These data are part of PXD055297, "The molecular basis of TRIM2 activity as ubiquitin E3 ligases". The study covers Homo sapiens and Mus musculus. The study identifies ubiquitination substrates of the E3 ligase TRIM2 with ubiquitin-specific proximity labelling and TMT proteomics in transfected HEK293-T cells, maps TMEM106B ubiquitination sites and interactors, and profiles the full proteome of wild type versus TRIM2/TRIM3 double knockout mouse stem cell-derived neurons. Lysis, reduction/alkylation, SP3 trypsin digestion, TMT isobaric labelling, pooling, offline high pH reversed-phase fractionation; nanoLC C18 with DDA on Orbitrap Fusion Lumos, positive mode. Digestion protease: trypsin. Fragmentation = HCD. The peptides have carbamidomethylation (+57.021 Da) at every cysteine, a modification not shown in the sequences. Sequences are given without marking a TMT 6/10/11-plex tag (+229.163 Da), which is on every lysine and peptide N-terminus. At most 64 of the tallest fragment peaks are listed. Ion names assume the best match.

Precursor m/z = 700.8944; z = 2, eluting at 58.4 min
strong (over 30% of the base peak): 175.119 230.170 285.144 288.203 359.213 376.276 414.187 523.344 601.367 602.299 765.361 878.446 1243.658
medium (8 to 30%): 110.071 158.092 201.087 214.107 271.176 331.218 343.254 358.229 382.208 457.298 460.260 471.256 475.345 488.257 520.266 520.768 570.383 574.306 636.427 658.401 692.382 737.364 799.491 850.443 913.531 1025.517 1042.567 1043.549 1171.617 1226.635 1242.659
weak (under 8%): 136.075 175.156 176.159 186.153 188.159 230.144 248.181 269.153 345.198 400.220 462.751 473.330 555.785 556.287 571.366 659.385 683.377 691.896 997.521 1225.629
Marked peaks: y1 376.276, y2 523.344, y3 636.427, y4 799.491, y5 913.531, y6 1042.567, b1 359.213, b2 488.257, b3 602.299, b4 765.361, b5 878.446, b6 1025.517, a1 331.218, a2 460.260, a3 574.306, a4 737.364, a6 997.521, p-H2O²⁺ 691.896, p-NH3²⁺ 692.382, immonium Y 136.075, intact tag 230.170
Proposed peptide: EENYIFK
Reliability: confident
Modifications: only the fixed ones
Molecular formula: C60[13C]8H103N11[15N]2O18
Mass error: -0.8 ppm
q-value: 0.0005
Protein match: Methionine--tRNA ligase, mitochondrial (Mars2, Q499X9)
Position in protein: 201-207
Organism: Mus musculus
Precursor neutral mass: 1399.774 Da